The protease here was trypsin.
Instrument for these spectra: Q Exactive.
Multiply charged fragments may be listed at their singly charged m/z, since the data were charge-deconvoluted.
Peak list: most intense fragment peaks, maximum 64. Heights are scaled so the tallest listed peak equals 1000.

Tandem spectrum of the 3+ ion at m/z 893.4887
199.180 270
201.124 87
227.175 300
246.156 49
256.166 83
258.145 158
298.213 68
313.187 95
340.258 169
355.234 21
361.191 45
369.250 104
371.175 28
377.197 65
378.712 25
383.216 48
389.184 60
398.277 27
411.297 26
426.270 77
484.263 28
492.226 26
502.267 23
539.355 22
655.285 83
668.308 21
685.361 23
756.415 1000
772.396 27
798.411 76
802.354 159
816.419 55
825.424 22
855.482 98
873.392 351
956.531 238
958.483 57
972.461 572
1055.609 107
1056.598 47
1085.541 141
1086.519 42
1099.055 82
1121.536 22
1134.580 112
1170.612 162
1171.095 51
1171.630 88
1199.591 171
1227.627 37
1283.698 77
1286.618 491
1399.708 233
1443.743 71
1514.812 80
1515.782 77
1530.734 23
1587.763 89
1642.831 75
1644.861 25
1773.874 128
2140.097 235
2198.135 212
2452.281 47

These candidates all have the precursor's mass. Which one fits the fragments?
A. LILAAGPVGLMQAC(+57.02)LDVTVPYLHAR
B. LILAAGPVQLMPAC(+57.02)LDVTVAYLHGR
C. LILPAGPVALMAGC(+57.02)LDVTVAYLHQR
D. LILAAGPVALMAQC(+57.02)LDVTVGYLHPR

Select A (LILAAGPVGLMQAC(+57.02)LDVTVPYLHAR). Matched b and y fragment ions: 20 for A, 8 for B, 3 for C and 8 for D.

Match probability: 0.99
Peak annotations: 199.180 -> a2, 201.124 -> int(VT), 227.175 -> b2, 246.156 -> y2, 256.166 -> int(LAA), 298.213 -> int(ILA), 313.187 -> int(LAAG), 340.258 -> b3, 369.250 -> int(ILAA), 378.712 -> y6++, 383.216 -> y3, 411.297 -> b4, 539.355 -> b6, 756.415 -> y6, 855.482 -> y7, 956.531 -> y8, 1055.609 -> y9, 1099.055 -> y20++, 1134.580 -> y21++, 1170.612 -> y10, 1283.698 -> y11, 1443.743 -> y12, 1642.831 -> y14, 1773.874 -> y15, 2140.097 -> y19, 2452.281 -> y23